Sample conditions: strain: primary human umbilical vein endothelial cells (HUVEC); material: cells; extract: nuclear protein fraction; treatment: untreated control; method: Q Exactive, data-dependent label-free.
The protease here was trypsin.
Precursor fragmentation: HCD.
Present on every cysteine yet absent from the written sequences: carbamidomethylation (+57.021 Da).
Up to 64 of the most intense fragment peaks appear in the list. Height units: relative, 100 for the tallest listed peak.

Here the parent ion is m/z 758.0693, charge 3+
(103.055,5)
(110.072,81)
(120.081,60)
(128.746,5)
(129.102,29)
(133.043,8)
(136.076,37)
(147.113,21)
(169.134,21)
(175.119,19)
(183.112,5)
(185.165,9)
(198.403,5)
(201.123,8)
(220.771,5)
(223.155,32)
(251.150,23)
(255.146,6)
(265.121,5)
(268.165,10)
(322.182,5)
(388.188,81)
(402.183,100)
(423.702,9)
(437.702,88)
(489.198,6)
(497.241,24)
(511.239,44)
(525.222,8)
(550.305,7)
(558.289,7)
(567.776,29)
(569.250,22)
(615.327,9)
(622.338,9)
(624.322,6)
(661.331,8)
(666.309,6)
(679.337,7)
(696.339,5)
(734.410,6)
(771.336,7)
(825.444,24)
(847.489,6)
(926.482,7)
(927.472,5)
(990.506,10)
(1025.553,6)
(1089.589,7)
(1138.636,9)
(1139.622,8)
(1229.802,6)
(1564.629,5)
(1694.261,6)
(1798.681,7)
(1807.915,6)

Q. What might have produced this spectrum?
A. HICTGPHAFLLVTPLGFYTK
Estimated confidence: 99%
Close rivals: none

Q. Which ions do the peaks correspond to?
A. b7^2 402.18, b8^2 437.70, Imm-H 110.07, Imm-F 120.08, b9^2 511.24, Imm-Y 136.08, a2 223.16, y1-H2O 129.10, b10^2 567.78, y7 825.44, b2 251.15, b5 569.25, y1 147.11, int PLG 268.17, b11-H2O^2 615.33, y10 1138.64, int VT 201.12, Imm-C(cam) 133.04, y8 926.48, y4 558.29, y9 1025.55, b6 666.31, b11^2 624.32, int VT-H2O 183.11

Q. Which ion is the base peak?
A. m/z 402.183 is assigned as b7^2, that is, the first 7 residues (HICTGPH), charge 2+.

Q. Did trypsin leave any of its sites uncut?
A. No site was missed.

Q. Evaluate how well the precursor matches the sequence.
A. Theoretical m/z 758.0698; mass error -0.6 ppm.

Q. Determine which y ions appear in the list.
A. y1, y4, y7, y8, y9 and y10.